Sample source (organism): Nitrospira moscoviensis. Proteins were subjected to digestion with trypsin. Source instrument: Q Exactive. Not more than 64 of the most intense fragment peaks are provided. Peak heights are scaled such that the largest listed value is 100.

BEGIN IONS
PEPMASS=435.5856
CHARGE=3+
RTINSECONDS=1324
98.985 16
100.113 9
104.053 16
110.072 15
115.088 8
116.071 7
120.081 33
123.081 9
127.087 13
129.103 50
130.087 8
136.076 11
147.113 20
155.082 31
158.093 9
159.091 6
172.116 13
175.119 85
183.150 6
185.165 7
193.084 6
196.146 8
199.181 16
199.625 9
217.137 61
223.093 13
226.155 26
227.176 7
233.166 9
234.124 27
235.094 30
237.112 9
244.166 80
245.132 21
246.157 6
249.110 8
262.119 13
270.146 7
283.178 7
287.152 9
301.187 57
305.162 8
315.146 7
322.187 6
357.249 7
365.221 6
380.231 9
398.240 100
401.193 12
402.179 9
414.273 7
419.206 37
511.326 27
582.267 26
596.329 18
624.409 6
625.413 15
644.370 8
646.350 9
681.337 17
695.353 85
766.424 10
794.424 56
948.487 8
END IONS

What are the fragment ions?
y1 +K = 147.11 | y2 +P = 244.17 | y3 +G = 301.19 | y4 +P = 398.24 | y4++ = 199.63 | y5 +I = 511.33 | y10++ = 596.33 | b5 = 695.35 | b6 +V = 794.42 | y1-H2O = 129.10 | y1-NH3 = 130.09 | y2-H2O = 226.16 | y3-H2O = 283.18 | y4-H2O = 380.23 | a2 = 233.17 | a6 = 766.42 | IPGP internal = 365.22 | FRYD internal = 582.27 | immonium F = 120.08 | immonium Y = 136.08

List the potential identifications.
#1 IFRYDVIPGPK - 99%